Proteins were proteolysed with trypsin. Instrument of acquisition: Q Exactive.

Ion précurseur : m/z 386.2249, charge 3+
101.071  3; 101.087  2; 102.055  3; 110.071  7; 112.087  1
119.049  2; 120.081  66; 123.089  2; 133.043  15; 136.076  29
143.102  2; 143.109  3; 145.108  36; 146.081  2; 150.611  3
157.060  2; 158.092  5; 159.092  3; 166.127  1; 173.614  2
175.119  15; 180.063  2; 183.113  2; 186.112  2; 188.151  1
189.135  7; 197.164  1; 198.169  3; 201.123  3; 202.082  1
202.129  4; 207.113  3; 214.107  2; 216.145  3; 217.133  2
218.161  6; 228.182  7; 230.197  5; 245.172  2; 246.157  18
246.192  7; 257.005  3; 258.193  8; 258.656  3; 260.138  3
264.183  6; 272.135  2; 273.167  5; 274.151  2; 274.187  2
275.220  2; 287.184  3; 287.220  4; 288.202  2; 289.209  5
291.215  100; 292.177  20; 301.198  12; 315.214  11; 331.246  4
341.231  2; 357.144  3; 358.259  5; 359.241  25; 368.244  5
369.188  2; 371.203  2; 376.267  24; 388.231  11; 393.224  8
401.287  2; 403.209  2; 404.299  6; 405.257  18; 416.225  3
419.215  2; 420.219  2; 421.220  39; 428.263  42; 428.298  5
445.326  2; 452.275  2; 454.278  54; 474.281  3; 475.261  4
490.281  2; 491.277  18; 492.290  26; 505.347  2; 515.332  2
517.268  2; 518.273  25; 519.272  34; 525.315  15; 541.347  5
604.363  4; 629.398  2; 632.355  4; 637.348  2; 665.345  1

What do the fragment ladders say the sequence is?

The uncharged mass of the precursor at m/z 386.2249 (3+) is 1155.653 Da.

y series from the C-terminal end, starting value H2O + H+ (19.018):
y1 291.215: +272.197 = K(+144.10)
y2 454.278: +163.063 = Y
y3 525.315: +71.037 = A
Remainder from the last y ion to MH+: 631.35 = a gap that this step does not resolve

Take a proton (1.007) as the start and read the b series from the N-terminus:
b1 246.157: +245.150 = T with the terminal +144.10
b2 359.241: +113.084 = L/I
b3 519.272: +160.031 = C(+57.02)
b4 632.355: +113.083 = L/I
Gap between the last b ion and the whole peptide (MH+, less water): 506.29 = a gap that this step does not resolve

The peptide assignment is (itraq4)-TLC(cam)LAYK(itraq4), for which the calculated mass is 1155.657 Da. Caveat: nothing in these steps tells L from I.

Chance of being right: 0.98
Marked peaks: 291.22 y1, 454.28 y2, 525.32 y3, 246.16 b1, 359.24 b2, 519.27 b3, 632.36 b4, 274.19 y1-NH3, 341.23 b2-H2O, 218.16 a1, 331.25 a2, 491.28 a3, 604.36 a4, 133.04 Imm-C(cam), 136.08 Imm-Y, 145.11 intact tag